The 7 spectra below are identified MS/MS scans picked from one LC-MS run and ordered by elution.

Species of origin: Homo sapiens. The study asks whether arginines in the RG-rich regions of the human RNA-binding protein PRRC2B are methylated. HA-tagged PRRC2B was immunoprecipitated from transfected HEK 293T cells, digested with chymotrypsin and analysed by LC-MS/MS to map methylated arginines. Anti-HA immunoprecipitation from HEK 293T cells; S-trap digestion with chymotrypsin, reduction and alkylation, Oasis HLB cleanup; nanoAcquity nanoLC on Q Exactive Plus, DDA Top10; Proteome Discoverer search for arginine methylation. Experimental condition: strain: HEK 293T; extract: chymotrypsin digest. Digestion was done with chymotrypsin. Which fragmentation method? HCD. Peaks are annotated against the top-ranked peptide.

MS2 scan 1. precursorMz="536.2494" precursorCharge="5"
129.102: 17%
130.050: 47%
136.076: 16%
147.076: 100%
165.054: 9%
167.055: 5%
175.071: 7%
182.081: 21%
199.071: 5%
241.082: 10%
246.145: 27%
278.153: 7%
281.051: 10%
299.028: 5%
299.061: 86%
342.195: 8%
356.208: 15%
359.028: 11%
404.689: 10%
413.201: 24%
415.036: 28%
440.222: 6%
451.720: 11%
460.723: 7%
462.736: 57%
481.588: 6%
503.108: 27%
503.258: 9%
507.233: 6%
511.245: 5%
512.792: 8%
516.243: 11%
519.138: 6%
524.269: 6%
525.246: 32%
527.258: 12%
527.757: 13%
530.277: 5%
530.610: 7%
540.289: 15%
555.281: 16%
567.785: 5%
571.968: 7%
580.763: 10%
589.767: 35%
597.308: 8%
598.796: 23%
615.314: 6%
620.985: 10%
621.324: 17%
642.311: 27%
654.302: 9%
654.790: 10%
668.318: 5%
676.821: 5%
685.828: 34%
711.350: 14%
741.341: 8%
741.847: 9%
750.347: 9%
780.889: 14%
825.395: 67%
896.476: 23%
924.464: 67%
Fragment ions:
y2 +KM	278.153
y9(2+)	555.281
y10(2+) +S	598.796
y11(2+) +S	642.311
y12(2+) +S	685.828
y13(2+) +E	750.347
b9(2+)	460.723
b10(2+) +E	525.246
b11(2+) +E	589.767
y12-H2O(2+)	676.821
y13-H2O(2+)	741.341
b9-H2O(2+)	451.720
b10-H2O(2+)	516.243
b11-H2O(2+)	580.763
y13-H2O(2+) iso1	741.847
Suggested sequence: TRKADSSSSEEESSSSEEEKTKKM
Reliability: probable
Chemical formula: C104H177N31O49S
Observed mass: 2676.211 Da
Order not shown by the fragments: T1-S9, S16-K22, K23-M24

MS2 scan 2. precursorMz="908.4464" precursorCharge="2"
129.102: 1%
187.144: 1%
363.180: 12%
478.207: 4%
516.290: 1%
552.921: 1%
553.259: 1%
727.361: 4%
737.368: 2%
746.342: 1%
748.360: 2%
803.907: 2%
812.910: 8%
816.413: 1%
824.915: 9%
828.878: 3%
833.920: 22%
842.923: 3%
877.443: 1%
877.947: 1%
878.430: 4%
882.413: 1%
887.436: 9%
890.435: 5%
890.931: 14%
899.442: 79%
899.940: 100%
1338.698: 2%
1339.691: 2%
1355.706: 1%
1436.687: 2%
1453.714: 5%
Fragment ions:
y3 +GRM	363.180
y4 +D	478.207
y14(2+)	737.368
b14	1453.714
b14(2+)	727.361
b16(2+) +GR	833.920
b14-NH3	1436.687
b16-H2O(2+)	824.915
prec-H2O(2+)	899.442
prec-NH3(2+)	899.940
Suggested sequence: VNERNARAAVAGEDGRM
Reliability: probable
Chemical formula: C71H122N28O26S
Observed mass: 1814.878 Da
Order not shown by the fragments: V1-E3, R4-E13, G15-R16

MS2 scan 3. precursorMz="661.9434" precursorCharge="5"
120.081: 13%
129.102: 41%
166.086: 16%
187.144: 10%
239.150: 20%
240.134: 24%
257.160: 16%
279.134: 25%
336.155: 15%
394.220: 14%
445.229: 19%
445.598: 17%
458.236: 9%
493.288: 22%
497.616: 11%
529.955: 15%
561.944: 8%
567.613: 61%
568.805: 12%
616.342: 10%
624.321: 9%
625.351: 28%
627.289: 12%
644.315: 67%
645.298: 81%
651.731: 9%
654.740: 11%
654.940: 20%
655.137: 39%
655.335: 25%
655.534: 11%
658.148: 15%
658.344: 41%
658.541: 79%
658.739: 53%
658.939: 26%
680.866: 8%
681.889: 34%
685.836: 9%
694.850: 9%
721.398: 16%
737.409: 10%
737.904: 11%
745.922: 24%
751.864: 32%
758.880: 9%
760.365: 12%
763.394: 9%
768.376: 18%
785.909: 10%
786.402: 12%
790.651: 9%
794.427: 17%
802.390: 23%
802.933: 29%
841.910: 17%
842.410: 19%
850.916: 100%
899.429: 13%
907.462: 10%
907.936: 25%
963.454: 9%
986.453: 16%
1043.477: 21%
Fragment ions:
y1 +F	166.086
y6	760.365
y12(2+)	751.864
y13(2+) +T	802.390
y14(2+) +P	850.916
y14(3+)	567.613
y15(2+) +N	907.936
b2 +KQ	257.160
b3 +H	394.220
b4 +V	493.288
b6 +ID	721.398
b8 +GE	907.462
b10(2+) +KT	568.805
b11(2+) +I	625.351
b12(2+) +I	681.889
b13(2+) +Q	745.922
b13(3+)	497.616
y8-NH3	986.453
y11-NH3(2+)	685.836
y14-H2O(2+)	841.910
y14-NH3(2+)	842.410
y15-NH3(2+)	899.429
y16-NH3(2+)	963.454
b2-H2O	239.150
b2-NH3	240.134
b2-H2O(2+)	120.081
b8-H2O(2+)	445.229
b11-H2O(2+)	616.342
b13-NH3(2+)	737.409
b14-NH3(2+)	794.427
prec-H2O(5+)	658.148
prec-NH3(5+)	658.344
prec-NH3(5+) iso1	658.541
prec-NH3(5+) iso2	658.739
prec-NH3(5+) iso3	658.939
Suggested sequence: KQHVIDGEKTIIQNPTDQQKKDHEKAEF via the M+1 peak
Reliability: secure
Chemical formula: C143H230N42O48
Observed mass: 3304.681 Da (M+1 peak)
Order not shown by the fragments: K1-Q2, I5-D6, G7-E8, K9-T10, D17-D22, H23-E27

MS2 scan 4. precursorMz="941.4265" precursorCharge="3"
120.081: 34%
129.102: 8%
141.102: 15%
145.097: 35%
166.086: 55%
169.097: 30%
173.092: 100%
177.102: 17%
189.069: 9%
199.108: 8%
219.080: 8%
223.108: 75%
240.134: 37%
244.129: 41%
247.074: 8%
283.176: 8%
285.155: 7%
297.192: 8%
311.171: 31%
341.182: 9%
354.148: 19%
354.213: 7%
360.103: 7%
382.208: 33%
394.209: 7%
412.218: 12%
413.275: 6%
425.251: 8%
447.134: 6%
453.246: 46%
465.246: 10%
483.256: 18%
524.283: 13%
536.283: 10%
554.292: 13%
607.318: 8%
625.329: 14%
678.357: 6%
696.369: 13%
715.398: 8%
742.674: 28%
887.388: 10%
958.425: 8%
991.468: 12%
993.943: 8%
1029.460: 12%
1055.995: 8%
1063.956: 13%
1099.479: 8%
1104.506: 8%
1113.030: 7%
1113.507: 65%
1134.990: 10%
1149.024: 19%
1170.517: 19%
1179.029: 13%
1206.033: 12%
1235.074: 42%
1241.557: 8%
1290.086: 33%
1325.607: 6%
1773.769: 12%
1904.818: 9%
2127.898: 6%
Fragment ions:
y1 +F	166.086
y2 +G	223.108
y3 +M	354.148
y19(2+)	1063.956
y20(2+) +A	1099.479
y21(2+) +A	1134.990
y22(2+) +A	1170.517
y23(2+) +A	1206.033
y24(2+) +A	1241.557
y25(2+) +P	1290.086
y26(2+) +A	1325.607
b2 +TA	173.092
b3 +A	244.129
b4 +P	341.182
b5 +A	412.218
b6 +A	483.256
b7 +A	554.292
b8 +A	625.329
b9 +A	696.369
b23(2+)	1113.030
b25(2+) +ED	1235.074
b5-H2O	394.209
b6-H2O	465.246
b7-H2O	536.283
b8-H2O	607.318
b9-H2O	678.357
a2	145.097
int. AP-CO	141.102
int. AP	169.097
int. MG	189.069
int. DM-CO	219.080
int. AAP	240.134
int. DM	247.074
int. AAAA	285.155
int. PAK	297.192
int. AAPA	311.171
int. DED	360.103
int. PAAAA	382.208
int. SDED	447.134
int. PAAAAA	453.246
imm. F	120.081
Suggested sequence: TAAPAAAAAPAKVEAKEESEESDEDMGF
Reliability: probable
Chemical formula: C118H184N30O48S
Observed mass: 2821.258 Da
Order not shown by the fragments: T1-A2, P10-D23, E24-D25

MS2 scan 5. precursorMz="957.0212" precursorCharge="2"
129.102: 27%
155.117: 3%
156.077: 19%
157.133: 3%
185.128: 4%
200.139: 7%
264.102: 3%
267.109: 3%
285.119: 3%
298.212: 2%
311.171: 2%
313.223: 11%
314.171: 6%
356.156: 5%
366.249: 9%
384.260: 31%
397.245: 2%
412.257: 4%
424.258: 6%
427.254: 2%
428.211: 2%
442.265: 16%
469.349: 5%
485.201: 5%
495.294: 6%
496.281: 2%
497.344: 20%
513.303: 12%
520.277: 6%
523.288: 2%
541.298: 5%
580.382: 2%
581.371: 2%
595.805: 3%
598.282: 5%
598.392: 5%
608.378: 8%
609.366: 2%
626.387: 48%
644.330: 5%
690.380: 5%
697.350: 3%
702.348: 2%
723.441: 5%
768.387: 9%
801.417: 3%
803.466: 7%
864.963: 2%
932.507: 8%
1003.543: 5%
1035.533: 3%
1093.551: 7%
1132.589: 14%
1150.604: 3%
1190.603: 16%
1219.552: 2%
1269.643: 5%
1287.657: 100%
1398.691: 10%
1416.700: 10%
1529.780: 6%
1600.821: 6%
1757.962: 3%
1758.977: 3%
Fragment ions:
y1 +H	156.077
y2 +E	285.119
y3 +A	356.156
y4 +E	485.201
y5 +I	598.282
y6 +V	697.350
y7 +A	768.387
y10 +PLD	1093.551
y11 +P	1190.603
y11(2+)	595.805
y12 +P	1287.657
y12(2+)	644.330
y13 +E	1416.700
y14 +I	1529.780
y15 +A	1600.821
y16(2+) +K	864.963
b2 +LA	185.128
b3 +K	313.223
b4 +A	384.260
b5 +I	497.344
b6 +E	626.387
b7 +P	723.441
b17	1757.962
y2-H2O	267.109
y12-H2O	1269.643
y13-H2O	1398.691
b4-H2O	366.249
b6-H2O	608.378
b6-NH3	609.366
b8-NH3	803.466
a2	157.133
a5	469.349
a6	598.392
int. AK	200.139
int. AIE	314.171
int. KAIE	442.265
int. PPPLD	520.277
b17 iso1	1758.977
Suggested sequence: LAKAIEPPPLDAVIEAEH
Reliability: secure
Chemical formula: C87H141N21O27
Observed mass: 1912.028 Da
Order not shown by the fragments: L1-A2, P9-D11

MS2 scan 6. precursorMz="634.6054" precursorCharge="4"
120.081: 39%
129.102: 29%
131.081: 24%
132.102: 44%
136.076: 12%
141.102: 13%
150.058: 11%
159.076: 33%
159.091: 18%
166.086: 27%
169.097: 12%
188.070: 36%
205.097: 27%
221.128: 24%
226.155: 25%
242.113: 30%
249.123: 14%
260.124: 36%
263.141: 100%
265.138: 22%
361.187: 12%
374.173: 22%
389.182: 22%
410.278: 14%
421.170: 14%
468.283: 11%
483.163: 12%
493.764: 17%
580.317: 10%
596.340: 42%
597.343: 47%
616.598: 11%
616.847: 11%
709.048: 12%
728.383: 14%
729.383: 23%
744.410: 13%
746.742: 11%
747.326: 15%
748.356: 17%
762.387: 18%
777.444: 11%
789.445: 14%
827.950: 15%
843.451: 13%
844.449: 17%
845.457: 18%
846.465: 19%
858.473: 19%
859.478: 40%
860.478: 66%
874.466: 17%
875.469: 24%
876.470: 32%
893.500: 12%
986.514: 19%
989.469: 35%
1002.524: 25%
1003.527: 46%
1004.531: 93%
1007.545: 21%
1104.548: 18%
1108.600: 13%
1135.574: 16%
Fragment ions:
y1 +W	205.097
y7	748.356
y16(2+)	844.449
y21(3+)	709.048
y22(3+) +I	746.742
y23(3+) +K	789.445
y24(4+) +P	616.598
b2 +AP	169.097
b4 +KI	410.278
b24(3+)	777.444
a2	141.102
imm. W	159.091
y24(4+) iso1	616.847
Suggested sequence: APKIGPLGLSPKKVGDDIAKATGDW via the M+1 peak
Reliability: probable
Chemical formula: C115H188N30O34
Observed mass: 2534.392 Da (M+1 peak)
Order not shown by the fragments: G5-L9, S10-I18, A19-D24

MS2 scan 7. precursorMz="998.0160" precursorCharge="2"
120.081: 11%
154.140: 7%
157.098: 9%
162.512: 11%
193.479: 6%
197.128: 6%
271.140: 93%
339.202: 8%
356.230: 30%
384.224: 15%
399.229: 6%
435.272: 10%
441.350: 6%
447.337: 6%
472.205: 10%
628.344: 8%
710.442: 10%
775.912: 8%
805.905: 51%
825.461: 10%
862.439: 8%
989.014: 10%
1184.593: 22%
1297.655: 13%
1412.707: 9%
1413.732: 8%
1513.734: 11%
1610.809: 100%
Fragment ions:
y3 +RLF	435.272
y5 +FK	710.442
y6 +D	825.461
y9 +TEE	1184.593
y11 +DI	1412.707
y12 +T	1513.734
y13 +P	1610.809
y13(2+)	805.905
y14(2+) +L	862.439
b2 +VG	157.098
b3 +N	271.140
b4 +L	384.224
a4	356.230
prec-NH3(2+)	989.014
imm. F	120.081
Suggested sequence: VGNLPTDITEEDFKRLF via the M+1 peak
Reliability: secure
Chemical formula: C90H140N22O29
Observed mass: 1994.017 Da (M+1 peak)
Order not shown by the fragments: V1-G2, D7-I8, T9-E11, F13-K14, R15-F17